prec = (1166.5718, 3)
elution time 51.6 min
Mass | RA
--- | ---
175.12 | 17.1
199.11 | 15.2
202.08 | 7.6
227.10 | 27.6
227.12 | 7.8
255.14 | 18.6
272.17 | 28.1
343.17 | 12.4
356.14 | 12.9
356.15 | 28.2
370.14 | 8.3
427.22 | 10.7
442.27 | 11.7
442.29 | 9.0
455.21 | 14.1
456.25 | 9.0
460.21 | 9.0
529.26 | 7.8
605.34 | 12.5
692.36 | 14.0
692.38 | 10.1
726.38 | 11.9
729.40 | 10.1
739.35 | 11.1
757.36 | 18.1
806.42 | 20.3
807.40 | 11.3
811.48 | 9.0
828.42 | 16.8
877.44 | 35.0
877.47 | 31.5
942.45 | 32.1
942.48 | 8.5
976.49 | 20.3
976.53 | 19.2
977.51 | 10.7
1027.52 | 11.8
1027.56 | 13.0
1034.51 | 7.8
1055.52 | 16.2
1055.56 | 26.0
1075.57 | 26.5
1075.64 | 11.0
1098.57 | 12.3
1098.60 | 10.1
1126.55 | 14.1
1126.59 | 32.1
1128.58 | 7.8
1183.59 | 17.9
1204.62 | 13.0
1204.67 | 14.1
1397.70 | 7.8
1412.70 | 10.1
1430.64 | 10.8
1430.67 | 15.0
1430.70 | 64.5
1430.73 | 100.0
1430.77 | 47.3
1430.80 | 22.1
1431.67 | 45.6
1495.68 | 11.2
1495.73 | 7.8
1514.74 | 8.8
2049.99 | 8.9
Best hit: TDSRPSIANLAGENSVIDNLPEEVVANSYGLPR, probability 99%
Mods: none; Elemental formula: C149H241N43O54; Theoretical neutral mass: 3496.7434 Da; Mass error: -14.2 ppm; Precursor neutral mass: 3496.694 Da
Identified fragments: y_1 = 175.12, y_2-NH3 = 255.14, y_2 = 272.17, internal-PEE = 356.15, y_4 = 442.27, internal-IDNL = 456.25, b_4 = 460.21, y_5 = 605.34, y_6 = 692.38, b_15^2+ = 757.36, y_7 = 806.42, b_8 = 828.42, y_8 = 877.47, b_9 = 942.48, y_9 = 976.53, y_19-H2O^2+ = 1027.52, a_10 = 1027.56, b_20^2+ = 1034.51, b_10 = 1055.56, a_11 = 1098.60, b_11 = 1126.59, b_12 = 1183.59, y_11 = 1204.62, y_13-H2O = 1412.70, y_13 = 1430.73, b_15-H2O = 1495.73, b_20-H2O = 2049.99

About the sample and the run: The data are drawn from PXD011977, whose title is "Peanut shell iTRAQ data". Sample from Arachis hypogaea. iTRAQ-labelled peptides pooled, fractionated by high-pH (pH 9.8) reversed-phase HPLC on a Prominence system, fractions analysed on a TripleTOF 5600. Experimental condition: run type: fraction series; material: shell; extract: high-pH reversed-phase peptide fraction; itraq channels: mixed treatment conditions. Enzyme: trypsin. Acquisition instrument: TripleTOF 5600.